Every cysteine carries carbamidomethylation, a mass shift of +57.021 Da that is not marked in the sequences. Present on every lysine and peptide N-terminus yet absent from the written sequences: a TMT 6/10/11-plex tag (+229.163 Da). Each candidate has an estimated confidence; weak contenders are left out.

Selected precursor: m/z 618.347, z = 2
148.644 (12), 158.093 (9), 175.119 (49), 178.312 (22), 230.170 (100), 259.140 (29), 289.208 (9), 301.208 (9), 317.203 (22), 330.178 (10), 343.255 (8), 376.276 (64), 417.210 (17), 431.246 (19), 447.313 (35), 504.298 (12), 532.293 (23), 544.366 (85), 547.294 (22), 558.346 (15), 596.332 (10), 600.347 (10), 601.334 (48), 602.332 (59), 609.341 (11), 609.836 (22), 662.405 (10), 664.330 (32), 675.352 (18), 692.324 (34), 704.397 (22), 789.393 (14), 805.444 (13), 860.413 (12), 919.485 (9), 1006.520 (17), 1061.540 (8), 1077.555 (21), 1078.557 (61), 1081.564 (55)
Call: SNTCPAK [confident, 99%]
Chemical formula: C46[13C]8H92N12[15N]2O16S
Monoisotopic mass: 1234.6746 Da
Cleavages seen: 6 of 6
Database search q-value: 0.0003
Residues the ladder does not order: none
Marked peaks: y(1) +K 376.276, y(2) +A 447.313, y(3) +P 544.366, y(4) +C 704.397, y(5) +T 805.444, y(6) +N 919.485, b(1) +S 317.203, b(2) +N 431.246, b(3) +T 532.293, b(4) +C 692.324, b(6) +PA 860.413, a(1) 289.208, a(3) 504.298, a(4) 664.330, prec-H2O(2+) 609.341, prec-NH3(2+) 609.836, intact tag 230.170

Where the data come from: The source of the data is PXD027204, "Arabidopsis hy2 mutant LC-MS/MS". The sample was obtained from Arabidopsis thaliana. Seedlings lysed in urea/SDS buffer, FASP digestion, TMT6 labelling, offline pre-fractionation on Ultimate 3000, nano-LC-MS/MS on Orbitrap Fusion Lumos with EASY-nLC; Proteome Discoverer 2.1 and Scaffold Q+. The proteins were cleaved with trypsin. Which instrument and fragmentation? Orbitrap Fusion Lumos and HCD.